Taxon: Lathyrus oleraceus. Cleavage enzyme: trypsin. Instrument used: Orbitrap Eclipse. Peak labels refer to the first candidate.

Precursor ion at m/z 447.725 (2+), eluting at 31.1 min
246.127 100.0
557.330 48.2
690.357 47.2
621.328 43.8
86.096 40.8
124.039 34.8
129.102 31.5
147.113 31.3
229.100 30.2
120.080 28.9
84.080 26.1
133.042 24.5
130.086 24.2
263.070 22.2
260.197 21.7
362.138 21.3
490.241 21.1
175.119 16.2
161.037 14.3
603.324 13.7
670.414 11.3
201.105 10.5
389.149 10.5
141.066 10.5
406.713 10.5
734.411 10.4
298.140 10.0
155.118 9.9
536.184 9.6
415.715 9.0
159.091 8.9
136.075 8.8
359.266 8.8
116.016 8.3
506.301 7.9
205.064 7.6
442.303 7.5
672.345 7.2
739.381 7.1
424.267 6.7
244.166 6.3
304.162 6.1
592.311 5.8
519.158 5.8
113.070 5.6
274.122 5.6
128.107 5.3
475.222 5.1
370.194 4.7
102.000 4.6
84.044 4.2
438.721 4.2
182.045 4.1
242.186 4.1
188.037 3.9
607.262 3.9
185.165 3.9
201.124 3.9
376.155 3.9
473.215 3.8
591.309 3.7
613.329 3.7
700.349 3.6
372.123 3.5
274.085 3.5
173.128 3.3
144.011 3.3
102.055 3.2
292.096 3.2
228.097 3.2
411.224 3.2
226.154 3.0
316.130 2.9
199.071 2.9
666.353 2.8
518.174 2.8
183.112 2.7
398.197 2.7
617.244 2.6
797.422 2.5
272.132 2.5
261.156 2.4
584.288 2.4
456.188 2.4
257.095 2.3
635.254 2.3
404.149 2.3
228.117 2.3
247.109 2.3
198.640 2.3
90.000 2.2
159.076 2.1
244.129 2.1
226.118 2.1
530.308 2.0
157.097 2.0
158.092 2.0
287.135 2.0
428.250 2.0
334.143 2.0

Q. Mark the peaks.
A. 84.080 imm K-NH3, 86.096 imm L/I, 129.102 y1-H2O, 130.086 y1-NH3, 133.042 a1, 147.113 y1, 242.186 y2-H2O, 246.127 a2, 260.197 y2, 274.122 b2, 359.266 y3, 362.138 internal DM(ox)V, 376.155 internal IDM(ox), 389.149 b3, 438.721 parent-H2O(2+), 442.303 y4-CH4SO, 475.222 internal IDM(ox)V, 506.301 y4, 518.174 b4-H2O, 536.184 b4, 557.330 y5-CH4SO, 607.262 a5, 617.244 b5-H2O, 621.328 y5, 635.254 b5, 670.414 y6-CH4SO, 734.411 y6

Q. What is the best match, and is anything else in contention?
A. C(cam)IDM(ox)VLK
Reliability: 99%
Another precursor seems to contribute: GM(ox)SLWER, 2+, precursor 447.71. Ions: 175.119 y1, 205.064 b2, 292.096 b3, 304.162 y2, 490.241 y3, 603.324 y4, 690.357 y5